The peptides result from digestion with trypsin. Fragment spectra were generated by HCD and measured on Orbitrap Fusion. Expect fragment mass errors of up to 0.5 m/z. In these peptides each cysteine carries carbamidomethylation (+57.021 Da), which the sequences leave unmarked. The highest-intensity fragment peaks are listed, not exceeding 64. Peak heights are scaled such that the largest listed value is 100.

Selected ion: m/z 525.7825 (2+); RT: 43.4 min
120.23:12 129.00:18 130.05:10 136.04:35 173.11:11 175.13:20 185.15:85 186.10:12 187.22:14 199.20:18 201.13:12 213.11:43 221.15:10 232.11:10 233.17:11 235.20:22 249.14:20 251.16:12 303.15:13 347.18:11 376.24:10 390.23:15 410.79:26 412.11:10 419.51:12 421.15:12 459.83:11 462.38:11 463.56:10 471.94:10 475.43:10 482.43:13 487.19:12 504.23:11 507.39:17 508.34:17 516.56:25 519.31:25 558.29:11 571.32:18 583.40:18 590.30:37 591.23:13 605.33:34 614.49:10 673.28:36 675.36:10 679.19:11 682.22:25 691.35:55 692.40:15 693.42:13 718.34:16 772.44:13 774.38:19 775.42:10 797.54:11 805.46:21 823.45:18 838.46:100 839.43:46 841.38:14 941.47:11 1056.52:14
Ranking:
#1 VLFTAESAGR, near certain, 99%
Mods: none
Elemental formula: C46H75N13O15
Intensity explained: 39%
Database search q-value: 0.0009
Fragment assignments:
120.23 12 F immonium
129.00 18 unknown
130.05 10 unknown
136.04 35 unknown
173.11 11 unknown
175.13 20 y1
185.15 85 a2
186.10 12 unknown
187.22 14 unknown
199.20 18 unknown
201.13 12 unknown
213.11 43 b2
221.15 10 unknown
232.11 10 y2
233.17 11 unknown
235.20 22 unknown
249.14 20 unknown
251.16 12 unknown
303.15 13 y3
347.18 11 unknown
376.24 10 unknown
390.23 15 y4
410.79 26 unknown
412.11 10 unknown
419.51 12 unknown
421.15 12 unknown
459.83 11 unknown
462.38 11 unknown
463.56 10 unknown
471.94 10 unknown
475.43 10 unknown
482.43 13 unknown
487.19 12 unknown
504.23 11 unknown
507.39 17 unknown
508.34 17 unknown
516.56 25 unknown
519.31 25 y5
558.29 11 unknown
571.32 18 unknown
583.40 18 unknown
590.30 37 y6
591.23 13 y6 isotope
605.33 34 unknown
614.49 10 unknown
673.28 36 unknown
675.36 10 unknown
679.19 11 unknown
682.22 25 unknown
691.35 55 y7
692.40 15 y7 isotope
693.42 13 unknown
718.34 16 unknown
772.44 13 unknown
774.38 19 unknown
775.42 10 unknown
797.54 11 unknown
805.46 21 unknown
823.45 18 unknown
838.46 100 y8
839.43 46 y8 isotope
841.38 14 unknown
941.47 11 unknown
1056.52 14 unknown